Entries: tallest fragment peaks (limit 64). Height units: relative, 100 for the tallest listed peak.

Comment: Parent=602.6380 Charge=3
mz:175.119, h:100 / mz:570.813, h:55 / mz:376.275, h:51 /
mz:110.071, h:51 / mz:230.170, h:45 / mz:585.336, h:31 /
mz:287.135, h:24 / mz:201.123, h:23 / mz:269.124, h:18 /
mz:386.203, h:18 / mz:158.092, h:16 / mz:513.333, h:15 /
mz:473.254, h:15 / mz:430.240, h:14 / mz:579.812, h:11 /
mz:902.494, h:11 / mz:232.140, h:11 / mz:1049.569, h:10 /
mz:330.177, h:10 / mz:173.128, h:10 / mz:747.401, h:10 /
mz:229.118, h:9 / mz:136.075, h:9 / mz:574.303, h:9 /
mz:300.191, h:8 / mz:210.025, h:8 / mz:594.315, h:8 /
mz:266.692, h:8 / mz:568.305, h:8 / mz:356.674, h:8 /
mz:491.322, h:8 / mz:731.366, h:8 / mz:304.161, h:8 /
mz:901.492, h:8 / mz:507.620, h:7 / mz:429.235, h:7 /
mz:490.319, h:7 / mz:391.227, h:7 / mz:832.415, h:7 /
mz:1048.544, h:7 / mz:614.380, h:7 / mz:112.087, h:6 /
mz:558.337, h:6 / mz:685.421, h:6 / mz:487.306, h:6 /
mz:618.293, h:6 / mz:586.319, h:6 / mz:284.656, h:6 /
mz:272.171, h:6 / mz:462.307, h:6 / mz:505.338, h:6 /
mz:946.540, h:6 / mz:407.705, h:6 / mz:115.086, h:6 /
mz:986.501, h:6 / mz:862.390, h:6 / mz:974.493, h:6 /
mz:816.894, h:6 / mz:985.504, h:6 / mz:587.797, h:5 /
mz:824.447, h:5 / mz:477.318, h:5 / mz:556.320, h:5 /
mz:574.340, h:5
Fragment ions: y1 +K(+229.16) = 376.275 | y2 +H = 513.333 | y3 +T = 614.380 | y4 +A = 685.421 | y6 +C(+57.02)E = 974.493 | b3 +(+229.16)-HNS = 568.305 | b3(2+) = 284.656 | b4 +Y = 731.366 | b5 +T = 832.415 | b5-H2O(2+) = 407.705 | immonium H = 110.071 | immonium Y = 136.075 | cleaved tag = 230.170
Top candidate: (+229.16)-HNSYTC(+57.02)EATHK(+229.16) [firm, 99%]
Modifications: a TMT 6/10/11-plex tag on the N-terminus, carbamidomethylation on C6 and a TMT 6/10/11-plex tag on K11
Elemental formula: C71[13C]8H122N20[15N]2O24S
Monoisotopic mass: 1804.8932 Da
Error: -0.6 ppm
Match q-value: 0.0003
Observed mass: 1804.892 Da

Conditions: The sample was prepared from Mus musculus. Sample conditions: strain: C57BL/6N; sex: male and female mixed in TMT set. The proteins underwent trypsin digestion. The spectra come from Orbitrap Exploris 240, and fragmentation was by HCD.